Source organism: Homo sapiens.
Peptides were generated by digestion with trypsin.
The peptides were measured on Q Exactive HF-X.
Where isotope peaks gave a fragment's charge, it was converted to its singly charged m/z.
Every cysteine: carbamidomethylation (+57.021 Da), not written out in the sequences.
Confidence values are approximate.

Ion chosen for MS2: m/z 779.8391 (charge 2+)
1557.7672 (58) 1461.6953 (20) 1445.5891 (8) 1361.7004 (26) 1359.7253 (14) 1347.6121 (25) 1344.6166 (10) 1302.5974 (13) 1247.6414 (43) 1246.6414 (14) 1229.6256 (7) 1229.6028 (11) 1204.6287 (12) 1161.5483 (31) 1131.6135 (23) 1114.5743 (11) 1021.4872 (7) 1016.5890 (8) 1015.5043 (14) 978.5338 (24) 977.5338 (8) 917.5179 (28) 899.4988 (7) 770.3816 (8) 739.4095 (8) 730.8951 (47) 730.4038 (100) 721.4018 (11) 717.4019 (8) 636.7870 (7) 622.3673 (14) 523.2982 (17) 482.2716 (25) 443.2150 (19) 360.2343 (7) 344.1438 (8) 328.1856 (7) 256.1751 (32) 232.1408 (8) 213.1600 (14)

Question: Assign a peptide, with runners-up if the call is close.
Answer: IGEGT[Phospho]Y[Phospho]GVVYKGR 99%

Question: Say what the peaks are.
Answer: 232.1408 -> y2 | 360.2343 -> y3 | 523.2982 -> y4 | 622.3673 -> y5 | 1021.4872 -> y8 | 1445.5891 -> y12 | 1161.5483 -> y10-H3PO4 | 1347.6121 -> y12-H3PO4

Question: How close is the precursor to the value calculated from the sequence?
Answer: The mass error is +0.4 ppm, as the calculated m/z is 779.8388.

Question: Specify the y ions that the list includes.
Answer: y2, y3, y4, y5, y8 and y12.

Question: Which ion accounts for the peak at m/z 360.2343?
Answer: That peak, m/z 360.2343, is y3: the last 3 residues (KGR), charge 1+.